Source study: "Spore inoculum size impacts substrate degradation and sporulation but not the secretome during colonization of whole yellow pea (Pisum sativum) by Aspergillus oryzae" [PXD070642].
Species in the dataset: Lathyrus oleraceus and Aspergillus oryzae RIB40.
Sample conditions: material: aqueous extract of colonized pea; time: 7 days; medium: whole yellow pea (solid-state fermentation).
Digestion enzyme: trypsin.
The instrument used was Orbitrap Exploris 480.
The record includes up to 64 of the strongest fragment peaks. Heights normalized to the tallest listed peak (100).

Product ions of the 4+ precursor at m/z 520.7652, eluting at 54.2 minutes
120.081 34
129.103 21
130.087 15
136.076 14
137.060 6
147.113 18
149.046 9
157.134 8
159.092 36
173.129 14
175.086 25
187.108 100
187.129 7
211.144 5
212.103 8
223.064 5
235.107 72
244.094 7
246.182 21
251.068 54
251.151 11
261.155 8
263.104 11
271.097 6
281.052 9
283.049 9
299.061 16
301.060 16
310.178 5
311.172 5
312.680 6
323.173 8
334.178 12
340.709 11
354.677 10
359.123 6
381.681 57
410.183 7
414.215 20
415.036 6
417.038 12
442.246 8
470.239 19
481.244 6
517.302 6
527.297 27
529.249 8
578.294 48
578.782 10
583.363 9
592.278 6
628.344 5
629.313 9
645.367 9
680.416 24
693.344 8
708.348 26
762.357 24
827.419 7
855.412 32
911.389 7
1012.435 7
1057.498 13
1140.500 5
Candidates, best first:
1. LHYLPAGATVYFDRDDVK, probability 0.99
Modified residues: none
Chemical formula: C96H142N24O28
Theoretical neutral mass: 2079.0425 Da
Error: -5.2 ppm
Explained intensity: 22%
Backbone bonds with an ion: 10 of 17
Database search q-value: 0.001
Protein match: DNA, SC113 (AO090120000232, Q2U6H7)
Location: 354-371
Organism: Aspergillus oryzae
Observed mass: 2079.032 Da
Order not shown by the fragments: L1-H2, G7-A8, Y11-D16
Peaks accounted for: 120.081 -> Imm-F, 527.297 -> b4, 129.103 -> y1-18, 246.182 -> y2, 414.215 -> b3, 147.113 -> y1, 130.087 -> y1-17, 136.076 -> Imm-Y, 1057.498 -> y8, 251.151 -> b2, 578.782 -> y9(2+), 629.313 -> y10(2+), 693.344 -> y12(2+), 529.249 -> y8(2+), 312.680 -> b5(2+)